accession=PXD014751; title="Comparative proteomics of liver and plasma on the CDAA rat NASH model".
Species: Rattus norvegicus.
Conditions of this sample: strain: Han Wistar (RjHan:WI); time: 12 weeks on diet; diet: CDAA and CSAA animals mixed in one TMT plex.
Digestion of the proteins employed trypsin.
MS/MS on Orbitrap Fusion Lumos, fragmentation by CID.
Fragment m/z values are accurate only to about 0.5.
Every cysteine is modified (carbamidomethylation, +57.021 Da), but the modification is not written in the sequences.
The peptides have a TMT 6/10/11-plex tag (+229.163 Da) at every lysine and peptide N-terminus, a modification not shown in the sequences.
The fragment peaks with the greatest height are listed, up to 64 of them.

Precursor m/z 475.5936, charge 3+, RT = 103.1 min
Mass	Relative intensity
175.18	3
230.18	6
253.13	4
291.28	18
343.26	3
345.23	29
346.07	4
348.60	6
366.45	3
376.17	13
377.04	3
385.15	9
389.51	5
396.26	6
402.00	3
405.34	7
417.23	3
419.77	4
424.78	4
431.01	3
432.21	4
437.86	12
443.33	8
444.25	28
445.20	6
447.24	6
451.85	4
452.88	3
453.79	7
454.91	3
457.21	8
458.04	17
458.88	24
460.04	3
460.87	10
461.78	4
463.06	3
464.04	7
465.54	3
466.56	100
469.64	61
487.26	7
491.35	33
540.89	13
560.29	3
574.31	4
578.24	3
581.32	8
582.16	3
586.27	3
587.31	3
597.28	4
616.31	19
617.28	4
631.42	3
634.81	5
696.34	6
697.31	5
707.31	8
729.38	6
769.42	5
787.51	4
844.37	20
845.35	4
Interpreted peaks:
m/z 175.18: y1
m/z 291.28: y5(2+)
m/z 345.23: y3
m/z 405.34: y7(2+)
m/z 444.25: y4
m/z 445.20: y4 M+1
m/z 460.87: y8-H2O(2+)
m/z 487.26: b2
m/z 491.35: b6(2+)
m/z 540.89: b7(2+)
m/z 581.32: y5
m/z 582.16: y5 M+1
m/z 597.28: b8(2+)
m/z 616.31: b3
m/z 617.28: b3 M+1
m/z 696.34: y6
m/z 729.38: b4
m/z 844.37: b5
m/z 845.35: b5 M+1
First choice: QEEIDHVIGR
How sure: almost certain
Modified residues: only the fixed ones
Chemical formula: C58[13C]4H102N17[15N]O20
Monoisotopic mass: 1423.7622 Da
Mass error: -2.3 ppm
Matched intensity: 36%
Neutral mass: 1423.759 Da
Residues whose order the peaks leave open: Q1-E2